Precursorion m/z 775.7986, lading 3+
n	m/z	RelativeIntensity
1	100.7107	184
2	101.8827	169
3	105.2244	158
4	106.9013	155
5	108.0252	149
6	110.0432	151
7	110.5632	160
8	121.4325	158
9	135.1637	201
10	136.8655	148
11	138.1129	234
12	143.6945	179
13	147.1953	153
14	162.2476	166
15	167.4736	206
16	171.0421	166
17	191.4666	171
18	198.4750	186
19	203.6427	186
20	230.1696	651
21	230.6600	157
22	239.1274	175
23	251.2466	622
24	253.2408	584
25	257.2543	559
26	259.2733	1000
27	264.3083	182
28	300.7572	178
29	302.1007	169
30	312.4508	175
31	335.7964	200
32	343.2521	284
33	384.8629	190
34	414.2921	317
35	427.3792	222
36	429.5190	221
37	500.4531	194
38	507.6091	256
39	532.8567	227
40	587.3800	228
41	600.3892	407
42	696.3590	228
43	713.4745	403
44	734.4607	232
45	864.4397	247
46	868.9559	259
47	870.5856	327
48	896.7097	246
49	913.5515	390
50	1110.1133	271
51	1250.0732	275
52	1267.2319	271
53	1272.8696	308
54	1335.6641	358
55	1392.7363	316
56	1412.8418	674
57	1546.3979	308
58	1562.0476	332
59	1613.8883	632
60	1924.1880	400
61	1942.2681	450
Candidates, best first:
#1 [+229.1629]-LASVIAEIDEDVK[+229.1629]IVPR, very likely, 90%
Formula: C99[13C]8H183N23[15N]2O31 | Backbone bonds with an ion: 5 of 16 | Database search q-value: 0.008 | From protein: Radial spoke head protein 9 homolog (MGAL_10B012726, A0A8B6GLW0) | Residues: 182-198 | Species: Mytilus galloprovincialis | Neutral mass: 2324.374 Da
Labelled peaks:
- y10, 1412.8418
- b1, 343.2521
- b2, 414.2921
- b4, 600.3892
- b5, 713.4745
- b7, 913.5515
- intact tag, 230.1696

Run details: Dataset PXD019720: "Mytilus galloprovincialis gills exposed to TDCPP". Origin (species): Mytilus galloprovincialis. Conditions of this sample: run type: fraction series; material: gills; mixed conditions: control, solvent control (acetone) and TDCPP 10 µg/L at 7 and 28 days; extract: high pH reversed-phase peptide fraction; fraction: fraction 5. Protease for the digest: trypsin. Instrument | LTQ Orbitrap Elite.